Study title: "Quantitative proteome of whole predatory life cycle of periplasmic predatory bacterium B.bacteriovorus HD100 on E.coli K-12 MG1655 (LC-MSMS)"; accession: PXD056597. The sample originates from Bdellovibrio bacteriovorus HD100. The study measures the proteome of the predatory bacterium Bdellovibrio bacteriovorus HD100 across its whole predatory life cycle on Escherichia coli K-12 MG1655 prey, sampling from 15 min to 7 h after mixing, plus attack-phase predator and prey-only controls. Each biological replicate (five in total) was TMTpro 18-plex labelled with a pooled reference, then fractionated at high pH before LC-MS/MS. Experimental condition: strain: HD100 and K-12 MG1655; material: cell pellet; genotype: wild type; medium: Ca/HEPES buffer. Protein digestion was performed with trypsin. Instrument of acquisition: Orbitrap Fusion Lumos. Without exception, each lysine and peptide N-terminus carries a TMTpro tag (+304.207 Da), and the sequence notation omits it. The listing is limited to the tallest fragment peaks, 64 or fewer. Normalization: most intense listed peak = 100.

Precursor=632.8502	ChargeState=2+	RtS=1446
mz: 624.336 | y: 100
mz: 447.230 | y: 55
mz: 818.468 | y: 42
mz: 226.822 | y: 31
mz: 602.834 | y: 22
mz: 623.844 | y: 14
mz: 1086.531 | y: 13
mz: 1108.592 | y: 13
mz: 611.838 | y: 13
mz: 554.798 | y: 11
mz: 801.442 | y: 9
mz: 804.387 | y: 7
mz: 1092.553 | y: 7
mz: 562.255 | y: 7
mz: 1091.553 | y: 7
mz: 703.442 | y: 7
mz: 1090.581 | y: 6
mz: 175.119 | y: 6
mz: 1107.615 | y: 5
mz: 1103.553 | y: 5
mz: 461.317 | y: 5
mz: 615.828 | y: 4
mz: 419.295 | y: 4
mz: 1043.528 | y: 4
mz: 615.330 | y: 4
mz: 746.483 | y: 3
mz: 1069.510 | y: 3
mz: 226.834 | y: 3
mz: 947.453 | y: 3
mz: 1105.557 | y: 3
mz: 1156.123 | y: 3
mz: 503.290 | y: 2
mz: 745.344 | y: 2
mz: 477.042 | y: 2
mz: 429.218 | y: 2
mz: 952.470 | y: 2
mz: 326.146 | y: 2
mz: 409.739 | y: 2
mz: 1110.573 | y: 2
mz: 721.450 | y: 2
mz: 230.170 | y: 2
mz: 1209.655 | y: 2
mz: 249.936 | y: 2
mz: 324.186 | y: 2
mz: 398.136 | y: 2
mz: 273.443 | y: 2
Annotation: 624.336: p-NH3++ | 447.230: y(4) | 818.468: b(4) | 623.844: p-H2O++ | 801.442: b(4)-NH3 | 804.387: y(7) | 562.255: y(5) | 703.442: b(3) | 1090.581: b(7) | 175.119: y(1) | 461.317: b(1) | 429.218: y(4)-H2O | 409.739: b(4)++
Hits: {"RIEDSQGR": "fairly high, 90%"}
PTMs: only the fixed ones
Error: +0.2 ppm
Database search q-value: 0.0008
Protein: Phosphoglucosamine mutase (glmM, Q6MLS4)
Order taken from the database: I2-E3, S5-G7